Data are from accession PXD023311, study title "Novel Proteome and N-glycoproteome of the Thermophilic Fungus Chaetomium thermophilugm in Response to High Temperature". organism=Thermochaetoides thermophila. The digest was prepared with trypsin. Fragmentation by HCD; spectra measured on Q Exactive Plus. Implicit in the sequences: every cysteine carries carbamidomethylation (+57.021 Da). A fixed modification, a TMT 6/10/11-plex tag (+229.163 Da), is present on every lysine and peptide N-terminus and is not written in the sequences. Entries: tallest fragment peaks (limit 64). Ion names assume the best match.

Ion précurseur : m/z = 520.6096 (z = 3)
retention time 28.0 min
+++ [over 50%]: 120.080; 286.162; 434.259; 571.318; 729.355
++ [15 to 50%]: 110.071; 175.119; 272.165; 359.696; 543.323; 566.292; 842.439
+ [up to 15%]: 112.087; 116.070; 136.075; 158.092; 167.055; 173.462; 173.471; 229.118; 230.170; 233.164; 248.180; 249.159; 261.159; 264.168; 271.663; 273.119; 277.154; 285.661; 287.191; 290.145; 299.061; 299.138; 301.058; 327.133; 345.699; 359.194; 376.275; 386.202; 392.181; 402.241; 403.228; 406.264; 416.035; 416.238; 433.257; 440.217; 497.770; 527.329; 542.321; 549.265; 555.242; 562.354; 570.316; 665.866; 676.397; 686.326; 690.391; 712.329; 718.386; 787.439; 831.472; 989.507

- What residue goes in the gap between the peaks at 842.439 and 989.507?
  Observed difference: 147.068. Matching residue: phenylalanine (F). Residue mass: 147.068.

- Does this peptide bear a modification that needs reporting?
  No, none to report.

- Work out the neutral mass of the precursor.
  1558.807 Da. Working: subtract the proton mass 1.00728 from the m/z, then multiply by 3.

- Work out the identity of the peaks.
  175.119 [y1] | 290.145 [y2] | 403.228 [y3] | 566.292 [y4] | 729.355 [y5] | 842.439 [y6] | 989.507 [y7] | 287.191 [b1] | 434.259 [b2] | 571.318 [b3] | 286.162 [b3 2+] | 718.386 [b4] | 359.696 [b4 2+] | 831.472 [b5] | 416.238 [b5 2+] | 497.770 [b6 2+] | 158.092 [y1-NH3] | 273.119 [y2-NH3] | 386.202 [y3-NH3] | 549.265 [y4-NH3] | 712.329 [y5-NH3] | 277.154 [b3-H2O 2+] | 406.264 [a2] | 543.323 [a3] | 690.391 [a4] | 229.118 [internal LD] | 233.164 [internal FI-CO] | 261.159 [internal FI] | 299.138 [internal YY-CO] | 327.133 [internal YY] | 392.181 [internal YLD] | 440.217 [internal IYY] | 555.242 [internal YYLD] | 110.071 [imm. H] | 112.087 [imm. R-NH3] | 120.080 [imm. F] | 136.075 [imm. Y] | 230.170 [tag ion]

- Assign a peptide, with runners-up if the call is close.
  GFHFIYYLDR
Probability: 99%